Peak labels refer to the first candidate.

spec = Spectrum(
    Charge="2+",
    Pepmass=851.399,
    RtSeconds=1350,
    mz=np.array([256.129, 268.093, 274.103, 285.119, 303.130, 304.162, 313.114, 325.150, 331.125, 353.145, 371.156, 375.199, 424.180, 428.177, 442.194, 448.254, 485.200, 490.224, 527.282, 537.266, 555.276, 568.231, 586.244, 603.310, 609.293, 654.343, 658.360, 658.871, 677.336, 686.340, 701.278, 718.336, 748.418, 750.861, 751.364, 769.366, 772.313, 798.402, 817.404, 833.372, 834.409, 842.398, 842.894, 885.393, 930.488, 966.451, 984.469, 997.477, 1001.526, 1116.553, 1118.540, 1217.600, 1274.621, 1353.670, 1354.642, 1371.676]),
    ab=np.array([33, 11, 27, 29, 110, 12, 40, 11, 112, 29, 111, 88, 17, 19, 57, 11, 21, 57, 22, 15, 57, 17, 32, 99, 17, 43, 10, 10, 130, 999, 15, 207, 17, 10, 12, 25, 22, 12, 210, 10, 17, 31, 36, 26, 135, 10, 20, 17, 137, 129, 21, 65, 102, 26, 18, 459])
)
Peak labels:
y13^2: 686.340
y13: 1371.676
y7: 817.404
y6: 718.336
y9: 1001.526
y8: 930.488
y13-18^2: 677.336
y10: 1116.553
b4: 331.125
internal SGEP: 371.156
a4: 303.130
y12: 1274.621
y5: 603.310
y3: 375.199
y11: 1217.600
internal PGTDAL: 555.276
y4: 490.224
internal PGTDA: 442.194
b4-18: 313.114
p-17^2: 842.894
internal PGT: 256.129
b7: 586.244
p-18^2: 842.398
internal SGE: 274.103
b10: 885.393
y13-18: 1353.670
b9: 772.313
b6: 485.200
b11: 984.469
b5: 428.177
y13-17: 1354.642
b7-18: 568.231
b8: 701.278
y2: 304.162
y14^2 isotope: 751.364
y14^2: 750.861
b11-18: 966.451
Candidate: GSGEPGTDALVDLDAER
Confidence: 99%
Mods: none | Molecular formula: C69H112N20O30 | Backbone bonds with an ion: 13 of 16 | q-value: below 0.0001 | Source protein: Uncharacterized protein (BHS09_01845, A0AAE6FVC5) | Protein positions: 165-181 | Organism: Myxococcus xanthus | Neutral mass: 1700.783 Da

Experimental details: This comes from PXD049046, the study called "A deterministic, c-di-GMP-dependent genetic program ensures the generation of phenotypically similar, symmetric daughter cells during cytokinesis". The sample comes from Myxococcus xanthus. The digestion used trypsin. MS/MS on Orbitrap Exploris 480, fragmentation by HCD.